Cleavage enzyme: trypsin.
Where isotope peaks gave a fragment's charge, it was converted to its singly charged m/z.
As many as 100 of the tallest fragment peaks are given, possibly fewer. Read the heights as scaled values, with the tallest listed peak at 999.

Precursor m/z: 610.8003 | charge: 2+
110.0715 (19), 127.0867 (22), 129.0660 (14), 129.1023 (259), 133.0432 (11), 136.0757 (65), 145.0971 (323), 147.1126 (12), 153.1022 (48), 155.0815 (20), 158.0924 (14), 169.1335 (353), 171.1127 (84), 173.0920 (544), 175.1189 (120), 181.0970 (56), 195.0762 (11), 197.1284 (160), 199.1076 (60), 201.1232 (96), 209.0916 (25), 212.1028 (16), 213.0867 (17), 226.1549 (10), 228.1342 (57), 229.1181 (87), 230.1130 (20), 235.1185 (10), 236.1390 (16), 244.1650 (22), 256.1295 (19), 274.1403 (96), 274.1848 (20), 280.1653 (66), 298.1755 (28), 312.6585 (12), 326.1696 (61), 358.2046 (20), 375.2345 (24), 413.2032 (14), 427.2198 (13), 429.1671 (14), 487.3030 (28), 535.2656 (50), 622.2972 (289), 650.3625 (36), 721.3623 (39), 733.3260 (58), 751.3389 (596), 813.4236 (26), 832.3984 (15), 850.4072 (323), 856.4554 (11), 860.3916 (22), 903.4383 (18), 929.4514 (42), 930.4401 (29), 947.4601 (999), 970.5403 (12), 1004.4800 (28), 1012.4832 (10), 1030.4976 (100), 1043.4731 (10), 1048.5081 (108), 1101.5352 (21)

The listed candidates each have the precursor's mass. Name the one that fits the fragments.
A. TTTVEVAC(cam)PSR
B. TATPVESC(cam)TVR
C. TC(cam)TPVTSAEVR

Candidate B. b and y ions that find a matching peak: 1 for A, 11 for B and 2 for C.

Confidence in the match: high, 99%
Interpreted peaks: imm C(cam) 133.0432, a2 145.0971, b2-H2O 155.0815, y1-NH3 158.0924, PV-CO internal 169.1335, TP-CO internal 171.1127, b2 173.0920, y1 175.1189, TP-H2O internal 181.0970, PV internal 197.1284, TP internal 199.1076, TV internal 201.1232, VE internal 229.1181, b3-H2O 256.1295, b3 274.1403, y2 274.1848, TPV-H2O internal 280.1653, TPV internal 298.1755, PVE internal 326.1696, y3-NH3 358.2046, y3 375.2345, PVES internal 413.2032, TPVE internal 427.2198, y4 535.2656, y5 622.2972, y6-H2O 733.3260, y6 751.3389, y7-H2O 832.3984, y7 850.4072, y8-H2O 929.4514, y8-NH3 930.4401, y8 947.4601, y9-H2O 1030.4976, y9 1048.5081, y10-H2O 1101.5352